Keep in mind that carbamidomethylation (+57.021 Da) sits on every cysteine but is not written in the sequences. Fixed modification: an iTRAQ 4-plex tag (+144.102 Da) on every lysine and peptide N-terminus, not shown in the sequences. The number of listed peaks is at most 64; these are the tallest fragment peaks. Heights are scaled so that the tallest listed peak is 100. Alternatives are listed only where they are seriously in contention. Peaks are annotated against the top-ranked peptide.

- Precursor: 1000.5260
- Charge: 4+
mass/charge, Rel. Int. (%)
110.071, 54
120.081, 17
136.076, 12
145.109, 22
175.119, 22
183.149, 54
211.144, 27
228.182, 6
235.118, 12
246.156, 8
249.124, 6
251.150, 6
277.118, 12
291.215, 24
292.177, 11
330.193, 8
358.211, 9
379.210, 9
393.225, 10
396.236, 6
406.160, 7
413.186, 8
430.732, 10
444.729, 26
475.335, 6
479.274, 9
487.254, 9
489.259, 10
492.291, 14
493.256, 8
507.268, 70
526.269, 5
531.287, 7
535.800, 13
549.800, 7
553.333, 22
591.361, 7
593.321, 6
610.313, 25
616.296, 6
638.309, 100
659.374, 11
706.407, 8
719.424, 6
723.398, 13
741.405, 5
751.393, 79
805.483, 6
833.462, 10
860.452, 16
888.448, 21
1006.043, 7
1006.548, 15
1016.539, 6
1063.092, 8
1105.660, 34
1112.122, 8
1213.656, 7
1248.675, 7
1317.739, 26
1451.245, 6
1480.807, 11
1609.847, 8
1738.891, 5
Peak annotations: 110.071 [immonium H] | 120.081 [immonium F] | 136.076 [immonium Y] | 145.109 [intact tag] | 175.119 [y1] | 183.149 [int PI-CO] | 211.144 [int PI] | 235.118 [int HP] | 246.156 [y2] | 249.124 [int FE-CO] | 251.150 [int LH] | 277.118 [int FE] | 292.177 [b1] | 358.211 [int PIF] | 379.210 [b2] | 393.225 [y3] | 406.160 [int FEE] | 444.729 [b6²⁺] | 479.274 [a3] | 487.254 [int PIFE] | 489.259 [b3-H2O] | 492.291 [y4] | 493.256 [b7²⁺] | 507.268 [b3] | 531.287 [int KEE] | 549.800 [b8²⁺] | 553.333 [y8²⁺] | 591.361 [y5] | 610.313 [a4] | 616.296 [int PIFEE] | 638.309 [b4] | 659.374 [y10²⁺] | 719.424 [y6] | 723.398 [a5] | 751.393 [b5] | 833.462 [y7] | 860.452 [a6] | 888.448 [b6] | 1006.043 [y14²⁺] | 1006.548 [y14²⁺+i] | 1105.660 [y8] | 1112.122 [y16²⁺] | 1248.675 [y19²⁺] | 1317.739 [y10] | 1451.245 [y22²⁺] | 1480.807 [y11] | 1609.847 [y12] | 1738.891 [y13]
Best hit: FSQMLHPIFEEASDVIKEEYPDKNQVVFAR
Confidence: very strong
Elemental formula: C174[13C]9H280N43[15N]3O52S
Share of listed intensity explained: 87%
Bond coverage: 23 of 29
Source protein: Endoplasmic reticulum resident protein 44 (Erp44, Q9D1Q6)
Position in protein: 60-89
Protein's organism: Mus musculus
Observed mass: 3998.075 Da
Residues the ladder does not order: F9-E11, A12-D14, V15-I16, P21-D22

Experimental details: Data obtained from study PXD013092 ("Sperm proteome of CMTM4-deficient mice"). The biological source of the sample is Mus musculus. Sample conditions: material: sperm; itraq mix: Cmtm4 knockout and wild type. The protease here was trypsin. Spectrometer: Q Exactive.